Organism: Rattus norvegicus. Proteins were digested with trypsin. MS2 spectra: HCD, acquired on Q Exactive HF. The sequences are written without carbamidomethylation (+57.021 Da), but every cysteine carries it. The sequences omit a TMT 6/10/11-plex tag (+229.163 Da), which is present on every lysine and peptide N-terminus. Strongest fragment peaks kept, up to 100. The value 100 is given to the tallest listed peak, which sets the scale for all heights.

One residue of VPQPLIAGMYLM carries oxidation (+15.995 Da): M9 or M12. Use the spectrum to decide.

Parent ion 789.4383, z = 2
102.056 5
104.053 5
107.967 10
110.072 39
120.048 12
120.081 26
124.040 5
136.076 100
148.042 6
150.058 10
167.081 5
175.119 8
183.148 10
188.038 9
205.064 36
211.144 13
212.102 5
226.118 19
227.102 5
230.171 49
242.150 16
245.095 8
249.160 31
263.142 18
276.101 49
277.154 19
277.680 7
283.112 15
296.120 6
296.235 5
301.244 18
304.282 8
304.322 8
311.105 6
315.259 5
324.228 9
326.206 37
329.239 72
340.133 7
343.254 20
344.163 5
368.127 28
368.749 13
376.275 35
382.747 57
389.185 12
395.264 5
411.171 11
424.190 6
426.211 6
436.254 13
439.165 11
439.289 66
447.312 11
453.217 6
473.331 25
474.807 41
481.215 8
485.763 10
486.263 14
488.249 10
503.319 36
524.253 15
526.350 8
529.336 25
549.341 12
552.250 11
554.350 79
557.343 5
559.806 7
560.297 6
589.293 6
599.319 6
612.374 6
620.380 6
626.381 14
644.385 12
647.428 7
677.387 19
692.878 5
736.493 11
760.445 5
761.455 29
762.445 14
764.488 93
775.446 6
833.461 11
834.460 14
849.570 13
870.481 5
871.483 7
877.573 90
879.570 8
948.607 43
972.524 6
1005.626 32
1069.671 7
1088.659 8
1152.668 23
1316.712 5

The position is M9, as in VPQPLIAGM[+15.9949]YLM. On the basis of y1 at 150.058, y2 at 263.142 and b9 at 1152.668, the site that fits is M9, not M12.

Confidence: high
Peak identities: y1 (150.058); y2 (263.142); y3 (426.211); b1 (329.239); b3 (554.350); b5 (764.488); b6 (877.573); b7 (948.607); b8 (1005.626); b9 (1152.668); a1 (301.244); a3 (526.350); a5 (736.493); int IAG (242.150); int AGM[+15.9949] (276.101); int PLI (324.228); int GM[+15.9949]Y (368.127); int IAGM[+15.9949] (389.185); int PLIA (395.264); int M[+15.9949]YL (424.190); int PQPL (436.254); int AGM[+15.9949]Y (439.165); int GM[+15.9949]YL (481.215); int PQPLI (549.341); int PLIAGM[+15.9949] (599.319); int PQPLIA (620.380); imm. M (104.053); imm. Y (136.076); tag ion (230.171)